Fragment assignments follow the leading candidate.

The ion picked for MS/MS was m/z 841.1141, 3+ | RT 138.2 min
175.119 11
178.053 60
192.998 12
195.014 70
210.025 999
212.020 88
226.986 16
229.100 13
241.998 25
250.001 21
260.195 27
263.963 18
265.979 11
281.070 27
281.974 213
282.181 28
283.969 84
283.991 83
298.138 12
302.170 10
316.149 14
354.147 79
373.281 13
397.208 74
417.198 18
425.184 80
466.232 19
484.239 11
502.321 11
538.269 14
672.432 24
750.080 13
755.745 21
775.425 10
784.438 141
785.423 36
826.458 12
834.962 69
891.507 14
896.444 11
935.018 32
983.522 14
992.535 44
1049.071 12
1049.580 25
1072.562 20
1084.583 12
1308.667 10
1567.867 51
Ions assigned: 260.195 y2 +IK, 373.281 y3 +I, 502.321 y4 +E, 672.432 y6 +GI, 1567.867 y14, 784.438 y14^2, 834.962 y15^2 +T, 891.507 y16^2 +L, 935.018 y17^2 +S, 992.535 y18^2 +D, 1049.071 y19^2 +L, 1084.583 y20^2 +A, 755.745 y21^3 +P, 354.147 b3 +C[+39.9949]IP, 425.184 b4 +A, 538.269 b5 +L, 775.425 y14-H2O^2, 826.458 y15-NH3^2, 983.522 y18-H2O^2, 229.100 a2, 282.181 int. IPA, 298.138 int. LDS-H2O, 302.170 int. SLT, 316.149 int. LDS, 397.208 int. PALD, 417.198 int. DSLT, 484.239 int. PALDS, 1049.580 y19^2 isotope
Peptide matches: {"C[+39.9949]IPALDSLTPANEDQKIGIEIIK": 0.70}
Observed mass: 2520.320 Da

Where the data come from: The study's record names Homo sapiens and Mus musculus. The digestion used trypsin. Mass spectrometer: Q Exactive.